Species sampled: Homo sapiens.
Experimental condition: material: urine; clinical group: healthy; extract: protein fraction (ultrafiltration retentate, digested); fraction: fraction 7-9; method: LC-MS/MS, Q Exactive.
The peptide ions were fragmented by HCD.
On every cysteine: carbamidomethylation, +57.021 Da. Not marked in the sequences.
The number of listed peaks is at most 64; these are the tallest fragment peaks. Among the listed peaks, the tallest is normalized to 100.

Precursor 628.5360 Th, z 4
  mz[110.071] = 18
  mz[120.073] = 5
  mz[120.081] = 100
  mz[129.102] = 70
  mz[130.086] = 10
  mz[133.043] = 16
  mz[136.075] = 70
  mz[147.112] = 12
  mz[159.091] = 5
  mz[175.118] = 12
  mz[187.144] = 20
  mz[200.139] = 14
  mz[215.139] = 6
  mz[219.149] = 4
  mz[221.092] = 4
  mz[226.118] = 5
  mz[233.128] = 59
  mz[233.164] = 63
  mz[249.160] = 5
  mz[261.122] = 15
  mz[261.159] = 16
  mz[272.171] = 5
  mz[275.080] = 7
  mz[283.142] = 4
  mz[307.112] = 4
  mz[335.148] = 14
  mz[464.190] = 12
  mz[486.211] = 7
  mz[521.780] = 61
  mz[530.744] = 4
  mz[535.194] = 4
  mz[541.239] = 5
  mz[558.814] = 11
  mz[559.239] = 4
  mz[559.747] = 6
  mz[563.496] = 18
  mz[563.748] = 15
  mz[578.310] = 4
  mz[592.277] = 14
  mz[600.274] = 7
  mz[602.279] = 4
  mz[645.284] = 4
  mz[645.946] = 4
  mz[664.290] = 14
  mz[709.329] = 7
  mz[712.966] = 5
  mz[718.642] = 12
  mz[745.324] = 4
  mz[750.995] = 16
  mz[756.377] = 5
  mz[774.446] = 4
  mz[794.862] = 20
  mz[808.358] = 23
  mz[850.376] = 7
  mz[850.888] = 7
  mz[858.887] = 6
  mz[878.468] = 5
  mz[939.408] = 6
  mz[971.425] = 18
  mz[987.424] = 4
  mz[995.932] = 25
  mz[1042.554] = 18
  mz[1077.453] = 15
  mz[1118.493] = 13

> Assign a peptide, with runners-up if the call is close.
- LFPYGGCQGNGNKFYSEKECR (prob. 99%)

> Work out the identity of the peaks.
120.081: Imm-F, 136.075: Imm-Y, 233.164: a2, 233.128: int. PY-CO, 995.932: y17^2, 808.358: y6, 794.862: y13^2, 971.425: y7, 563.496: y19^4, 133.043: Imm-C(cam), 750.995: y19^3, 261.159: b2, 563.748: y19^4+i, 1077.453: y18^2, 261.122: int. PY, 592.277: y4, 335.148: y2, 664.290: y17^3, 1118.493: y8, 464.190: y3, 718.642: y18^3, 175.118: y1, 486.211: y7^2, 850.376: y14-NH3^2, 275.080: int. GGC, 709.329: y11^2, 858.887: y14^2, 559.747: y8^2, 987.424: y17-NH3^2, 535.194: int. PYGGC, 645.284: y16^3, 221.092: int. YG